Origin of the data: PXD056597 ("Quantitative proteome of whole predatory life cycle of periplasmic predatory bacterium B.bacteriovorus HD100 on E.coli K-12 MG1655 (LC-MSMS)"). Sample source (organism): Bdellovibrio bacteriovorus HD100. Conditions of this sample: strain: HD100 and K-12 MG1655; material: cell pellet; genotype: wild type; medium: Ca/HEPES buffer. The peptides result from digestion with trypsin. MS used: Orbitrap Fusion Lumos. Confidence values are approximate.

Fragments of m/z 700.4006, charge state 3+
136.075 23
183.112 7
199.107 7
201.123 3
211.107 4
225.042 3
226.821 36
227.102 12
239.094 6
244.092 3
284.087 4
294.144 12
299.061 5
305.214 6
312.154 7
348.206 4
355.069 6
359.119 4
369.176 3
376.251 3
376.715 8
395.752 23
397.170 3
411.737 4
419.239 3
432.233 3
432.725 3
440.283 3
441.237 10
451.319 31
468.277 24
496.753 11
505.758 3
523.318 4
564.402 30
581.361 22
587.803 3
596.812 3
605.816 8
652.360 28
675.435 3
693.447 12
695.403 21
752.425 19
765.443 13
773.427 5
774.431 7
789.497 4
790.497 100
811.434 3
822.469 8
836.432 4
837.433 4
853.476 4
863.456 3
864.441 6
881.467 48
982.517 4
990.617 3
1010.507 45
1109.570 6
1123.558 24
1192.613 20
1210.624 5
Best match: [TMTpro]-YLNGEEVTVPELK[TMTpro]
Est. probability: 0.99
Theoretical neutral mass: 2098.1807 Da; Precursor mass error: -0.4 ppm; Backbone bonds with an ion: 12 of 12
Marked peaks: 790.497 y4, 881.467 b5, 1010.507 b6, 451.319 y1, 564.402 y2, 468.277 b1, 136.075 Imm-Y, 395.752 y4++, 581.361 b2, 695.403 b3, 1192.613 b8-H2O, 752.425 b4, 227.102 internal PE, 693.447 y3, 199.107 internal PE-CO, 183.112 internal VT-H2O, 864.441 b5-NH3, 1109.570 b7, 305.214 whole tag, 1210.624 b8, 982.517 a6, 853.476 a5, 440.283 a1, 675.435 y3-H2O, 201.123 internal VT, 990.617 y6, 863.456 b5-H2O